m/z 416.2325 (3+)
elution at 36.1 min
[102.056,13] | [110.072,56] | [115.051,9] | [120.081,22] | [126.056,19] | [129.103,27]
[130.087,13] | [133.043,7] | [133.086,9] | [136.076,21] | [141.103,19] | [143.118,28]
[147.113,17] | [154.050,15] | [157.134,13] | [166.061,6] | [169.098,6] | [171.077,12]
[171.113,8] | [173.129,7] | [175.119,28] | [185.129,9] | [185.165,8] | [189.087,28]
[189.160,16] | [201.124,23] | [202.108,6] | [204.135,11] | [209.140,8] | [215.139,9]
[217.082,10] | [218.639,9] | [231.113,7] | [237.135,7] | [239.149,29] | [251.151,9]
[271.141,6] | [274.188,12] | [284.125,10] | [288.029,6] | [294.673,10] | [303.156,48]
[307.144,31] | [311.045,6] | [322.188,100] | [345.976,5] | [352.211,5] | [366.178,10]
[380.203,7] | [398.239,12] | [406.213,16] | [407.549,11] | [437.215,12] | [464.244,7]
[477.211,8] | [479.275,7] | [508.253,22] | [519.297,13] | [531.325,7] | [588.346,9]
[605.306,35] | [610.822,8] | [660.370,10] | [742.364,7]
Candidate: LADK(+114.04)SVLVC(+57.02)K, probability 90%
Modified residues: a diglycine remnant of ubiquitin on K4 and carbamidomethylation on C9
Theoretical neutral mass: 1245.6751 Da
Error: +0.5 ppm
Share of listed intensity explained: 15%
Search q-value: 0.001
Species: Homo sapiens
Ions assigned: 307.144 y_2, 129.103 y_1-H2O, 147.113 y_1, 406.213 y_3, 130.087 y_1-NH3, 519.297 y_4, 157.134 a_2, 185.129 b_2, 133.043 immonium C(cam)

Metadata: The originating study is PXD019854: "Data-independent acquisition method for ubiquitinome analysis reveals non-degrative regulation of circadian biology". Derived from Homo sapiens. Protein cleavage by trypsin. For these measurements the instrument was Q Exactive and fragmentation was done by HCD.